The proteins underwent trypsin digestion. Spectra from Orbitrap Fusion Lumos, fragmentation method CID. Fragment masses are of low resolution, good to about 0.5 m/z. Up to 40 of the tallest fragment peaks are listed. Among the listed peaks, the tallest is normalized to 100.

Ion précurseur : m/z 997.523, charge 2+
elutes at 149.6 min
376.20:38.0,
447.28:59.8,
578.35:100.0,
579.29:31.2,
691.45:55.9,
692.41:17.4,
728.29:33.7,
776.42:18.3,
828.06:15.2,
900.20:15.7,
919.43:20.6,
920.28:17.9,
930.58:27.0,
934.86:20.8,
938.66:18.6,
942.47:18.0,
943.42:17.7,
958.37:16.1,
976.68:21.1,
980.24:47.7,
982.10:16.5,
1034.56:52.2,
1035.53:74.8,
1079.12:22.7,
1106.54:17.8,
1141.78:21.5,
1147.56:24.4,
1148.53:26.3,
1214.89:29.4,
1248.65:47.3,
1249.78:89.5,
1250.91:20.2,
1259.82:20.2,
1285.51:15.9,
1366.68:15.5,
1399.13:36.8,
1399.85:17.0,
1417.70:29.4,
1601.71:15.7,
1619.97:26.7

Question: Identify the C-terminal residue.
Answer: Lysine (K).

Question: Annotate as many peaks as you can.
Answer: {"376.20": "y1", "447.28": "y2", "578.35": "y3", "579.29": "y3+i", "691.45": "y4", "692.41": "y4+i", "728.29": "b7-18", "919.43": "y6", "942.47": "b9-18", "1034.56": "y7", "1147.56": "y8", "1248.65": "y9", "1285.51": "b12-18"}

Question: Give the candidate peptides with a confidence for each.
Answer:
1) MTLADDVTLDDLIMAK(tmt), confident, 99%